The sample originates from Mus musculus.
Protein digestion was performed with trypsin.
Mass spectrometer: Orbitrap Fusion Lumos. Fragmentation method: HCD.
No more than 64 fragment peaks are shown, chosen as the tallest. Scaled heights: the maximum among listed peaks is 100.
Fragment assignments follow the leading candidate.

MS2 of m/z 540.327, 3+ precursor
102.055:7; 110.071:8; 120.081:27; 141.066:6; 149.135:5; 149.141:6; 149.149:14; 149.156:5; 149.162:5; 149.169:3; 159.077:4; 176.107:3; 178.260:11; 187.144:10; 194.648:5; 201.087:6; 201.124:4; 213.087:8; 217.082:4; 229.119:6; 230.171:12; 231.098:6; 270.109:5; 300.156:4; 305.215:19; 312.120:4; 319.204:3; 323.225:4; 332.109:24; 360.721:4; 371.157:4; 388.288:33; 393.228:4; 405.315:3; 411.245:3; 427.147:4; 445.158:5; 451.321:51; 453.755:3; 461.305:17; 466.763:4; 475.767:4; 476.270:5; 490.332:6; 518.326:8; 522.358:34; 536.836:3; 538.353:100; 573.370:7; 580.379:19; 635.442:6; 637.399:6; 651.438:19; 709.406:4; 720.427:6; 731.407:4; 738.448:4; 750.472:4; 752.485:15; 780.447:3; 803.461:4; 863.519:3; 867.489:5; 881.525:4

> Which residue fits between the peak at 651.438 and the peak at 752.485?
The gap comes to 101.047. The residue that fits is threonine (T), residue mass 101.048.

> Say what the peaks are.
451.321 → y1
538.353 → y2
651.438 → y3
752.485 → y4
881.525 → y5
580.379 → b2
637.399 → b3
319.204 → b3^2
738.448 → b4
867.489 → b5
863.519 → y5-H2O
360.721 → b4-H2O^2
475.767 → b6-H2O^2
141.066 → internal GT-H2O
159.077 → internal GT
201.124 → internal IS
213.087 → internal TE-H2O
231.098 → internal TE
490.332 → internal K(+304.21)G
102.055 → Imm-E
120.081 → Imm-F
305.215 → cleaved tag

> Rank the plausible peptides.
FK(+304.21)GTETISK(+304.21) 99%

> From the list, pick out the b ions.
b2, b3, b4 and b5.

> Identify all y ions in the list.
y1, y2, y3, y4 and y5.

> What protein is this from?
Peptidyl-prolyl cis-trans isomerase FKBP3 (Fkbp3, Q62446), residues 72 to 80.

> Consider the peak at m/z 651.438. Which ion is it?
That's y3 at m/z 651.438, in other words the last 3 residues (ISK), charge 1+.